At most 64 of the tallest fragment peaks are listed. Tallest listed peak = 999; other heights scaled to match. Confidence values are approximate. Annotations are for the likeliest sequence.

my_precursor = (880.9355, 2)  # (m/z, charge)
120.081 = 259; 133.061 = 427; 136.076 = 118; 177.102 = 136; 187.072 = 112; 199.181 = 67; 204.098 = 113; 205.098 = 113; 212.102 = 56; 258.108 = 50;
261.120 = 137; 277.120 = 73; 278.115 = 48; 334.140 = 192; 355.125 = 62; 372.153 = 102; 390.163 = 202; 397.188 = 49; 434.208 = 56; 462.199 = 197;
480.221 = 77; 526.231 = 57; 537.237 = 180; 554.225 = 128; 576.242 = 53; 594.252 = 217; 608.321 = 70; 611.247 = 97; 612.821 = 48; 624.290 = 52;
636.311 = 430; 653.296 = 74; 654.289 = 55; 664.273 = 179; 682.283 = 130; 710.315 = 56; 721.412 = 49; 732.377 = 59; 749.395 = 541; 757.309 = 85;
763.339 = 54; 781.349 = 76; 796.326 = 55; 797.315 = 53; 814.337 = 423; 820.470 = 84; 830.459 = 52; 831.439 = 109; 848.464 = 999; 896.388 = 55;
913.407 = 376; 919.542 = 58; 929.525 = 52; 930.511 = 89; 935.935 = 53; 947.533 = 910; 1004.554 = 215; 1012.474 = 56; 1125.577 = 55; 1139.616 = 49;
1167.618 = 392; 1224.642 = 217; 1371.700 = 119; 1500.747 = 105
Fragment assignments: 133.061 (y1 +N); 204.098 (y2 +A); 261.120 (y3 +G); 390.163 (y4 +E); 594.252 (y6 +GF); 757.309 (y7 +Y); 814.337 (y8 +G); 913.407 (y9 +V); 1012.474 (y10 +V); 480.221 (b4); 636.311 (b6 +GV); 749.395 (b7 +L); 848.464 (b8 +V); 947.533 (b9 +V); 1004.554 (b10 +G); 1167.618 (b11 +Y); 1224.642 (b12 +G); 612.821 (b12++); 1371.700 (b13 +F); 1500.747 (b14 +E); 187.072 (y2-NH3); 372.153 (y4-H2O); 576.242 (y6-H2O); 796.326 (y8-H2O); 797.315 (y8-NH3); 896.388 (y9-NH3); 830.459 (b8-H2O); 831.439 (b8-NH3); 929.525 (b9-H2O); 930.511 (b9-NH3); 820.470 (a8); 919.542 (a9); 1139.616 (a11); 177.102 (internal-GF-CO); 205.098 (internal-GF); 258.108 (internal-EGA); 277.120 (internal-FE); 278.115 (internal-GYG); 334.140 (internal-GFE); 120.081 (Imm-F); 136.076 (Imm-Y)
Top candidate: NLDHGVLVVGYGFEGAN
Reliability: 98%
PTMs: none; Elemental formula: C79H117N21O25; Intensity explained: 81%; Bonds covered: 12 of 16; Source protein: Cathepsin L2 (CTSV, O60911); Species: Homo sapiens; Order not fixed by the main ion series: N1-H4, G5-V6

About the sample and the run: The sample under study is from Homo sapiens. For these spectra the fragmentation method was HCD.